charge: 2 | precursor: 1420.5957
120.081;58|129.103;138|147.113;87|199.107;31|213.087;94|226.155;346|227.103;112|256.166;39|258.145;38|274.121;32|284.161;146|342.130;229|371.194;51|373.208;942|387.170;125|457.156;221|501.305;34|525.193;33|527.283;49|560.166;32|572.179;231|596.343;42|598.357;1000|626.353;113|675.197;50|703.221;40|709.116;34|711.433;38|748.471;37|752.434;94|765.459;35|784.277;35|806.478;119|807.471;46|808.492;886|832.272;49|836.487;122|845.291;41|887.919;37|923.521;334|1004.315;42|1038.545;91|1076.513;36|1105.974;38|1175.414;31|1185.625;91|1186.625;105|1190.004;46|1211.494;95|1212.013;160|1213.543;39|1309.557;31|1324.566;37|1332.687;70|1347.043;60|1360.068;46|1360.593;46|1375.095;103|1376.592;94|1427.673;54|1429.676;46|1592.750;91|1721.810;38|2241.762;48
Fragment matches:
y1 +K 147.113
y3 +PE 373.208
y4 +K 501.305
y5 +P 598.357
y6 +I 711.433
y7 +P 808.492
y8 +D 923.521
y9 +D 1038.545
y10 +F 1185.625
y11 +F 1332.687
y1-H2O 129.103
y2-H2O 258.145
y21-NH3++ 1211.494
internal PE-CO 199.107
internal PD 213.087
internal PK 226.155
internal PE 227.103
internal LC(+57.02) 274.121
internal PDE 342.130
internal PDED 457.156
imm. F 120.081
y10 iso1 1186.625
Suggested sequence: AGLC(+57.02)PDEDDM(+15.99)EGDSFFDDPIPKPEK (prob. 90%)
Modified residues: carbamidomethylation on C4 and oxidation on M10; Elemental formula: C121H178N28O47S2; Calculated mass: 2839.1841 Da; Backbone bonds with an ion: 10 of 24; From protein: Centrosomal protein 43 (CEP43, O95684); Species: Homo sapiens; Precursor neutral mass: 2839.177 Da

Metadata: Organism: Homo sapiens. Proteolytic enzyme: trypsin. Ion dissociation was performed by HCD.